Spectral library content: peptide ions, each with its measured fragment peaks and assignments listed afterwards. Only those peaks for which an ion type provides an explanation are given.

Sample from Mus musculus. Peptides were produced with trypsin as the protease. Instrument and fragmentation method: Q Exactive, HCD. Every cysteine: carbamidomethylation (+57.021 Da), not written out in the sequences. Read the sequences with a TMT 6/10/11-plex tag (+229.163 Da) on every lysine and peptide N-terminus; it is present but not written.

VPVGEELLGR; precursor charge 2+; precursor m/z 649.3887
102.055 1 E immonium
112.087 2 R-NH3 immonium
158.092 3 y1-NH3
169.134 5 int PV-CO
175.119 7 y1
187.072 2 int GE
197.129 3 int PV
215.114 2 y2-NH3
230.170 100 whole tag
232.140 2 y2
254.150 1 int PVG
301.244 37 a1
316.114 2 int GEE
328.198 2 y3-NH3
329.239 30 b1
345.225 2 y3
383.193 3 int PVGE
429.198 2 int GEEL
458.309 6 y4
512.236 3 int PVGEE
525.360 3 b3
582.381 2 b4
587.352 5 y5
625.319 3 int PVGEEL
711.424 3 b5
773.415 4 y7
840.467 6 b6
872.482 2 y8
951.526 2 y9-H2O
952.518 2 y9-NH3
953.551 3 b7
969.537 31 y9
How sure: very high